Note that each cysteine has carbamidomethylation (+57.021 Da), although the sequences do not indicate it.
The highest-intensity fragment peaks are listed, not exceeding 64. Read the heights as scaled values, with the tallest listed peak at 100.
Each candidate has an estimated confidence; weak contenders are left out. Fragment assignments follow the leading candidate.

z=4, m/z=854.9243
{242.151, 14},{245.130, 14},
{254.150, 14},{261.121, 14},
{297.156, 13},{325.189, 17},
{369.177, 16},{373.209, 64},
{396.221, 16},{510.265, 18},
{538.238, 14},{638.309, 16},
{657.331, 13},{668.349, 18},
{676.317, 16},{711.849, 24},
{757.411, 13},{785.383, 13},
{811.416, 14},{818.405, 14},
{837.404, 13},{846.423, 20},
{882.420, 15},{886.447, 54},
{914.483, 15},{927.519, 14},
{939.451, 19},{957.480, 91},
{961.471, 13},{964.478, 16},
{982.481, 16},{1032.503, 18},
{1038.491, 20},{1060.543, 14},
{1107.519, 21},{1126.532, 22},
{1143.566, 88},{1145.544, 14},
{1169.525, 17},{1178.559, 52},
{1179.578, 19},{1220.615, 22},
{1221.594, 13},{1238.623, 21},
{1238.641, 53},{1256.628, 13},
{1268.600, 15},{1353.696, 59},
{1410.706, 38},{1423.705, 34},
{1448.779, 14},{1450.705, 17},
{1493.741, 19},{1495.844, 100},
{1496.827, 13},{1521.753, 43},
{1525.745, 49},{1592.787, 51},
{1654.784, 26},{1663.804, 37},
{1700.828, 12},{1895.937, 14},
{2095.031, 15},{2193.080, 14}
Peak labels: {"242.151": "internal-VAA", "245.130": "internal-PF", "297.156": "b3", "325.189": "internal-PQV", "373.209": "y3", "396.221": "b4", "510.265": "y4", "638.309": "b12^2", "657.331": "y5", "668.349": "y11-18^2", "711.849": "b13^2", "785.383": "y6", "886.447": "y7", "939.451": "y8-18", "957.480": "y8", "1032.503": "b20^2", "1126.532": "y9-17", "1143.566": "y9", "1178.559": "b11", "1221.594": "b23-18^2", "1238.641": "y10-18", "1256.628": "y10", "1353.696": "y11", "1410.706": "y12", "1521.753": "b14", "1525.745": "y13", "1592.787": "b15", "1654.784": "y14", "1663.804": "b16", "1895.937": "y17"}
Candidate peptides:
* APQVTWATHGEPFVAAVEN[+0.9840]GPLWATQFHPEK | very high, 98%
Elemental formula: C159H226N40O45
Mass error: +1.6 ppm
Matched intensity: 61%
Bond coverage: 20 of 30
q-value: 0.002
Protein match: Imidazole glycerol phosphate synthase subunit HisH (hisH, A0ABY3ZDN6)
Protein's organism: Streptomyces rimosus
Measured neutral mass: 3415.668 Da

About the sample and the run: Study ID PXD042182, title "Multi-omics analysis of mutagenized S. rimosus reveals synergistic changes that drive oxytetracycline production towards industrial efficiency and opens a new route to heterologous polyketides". Organism(s): Streptomyces rimosus subsp. rimosus. Proteins were digested with trypsin. Which instrument? Q Exactive HF. Fragments with a clear isotope pattern were recalculated as singly charged ions.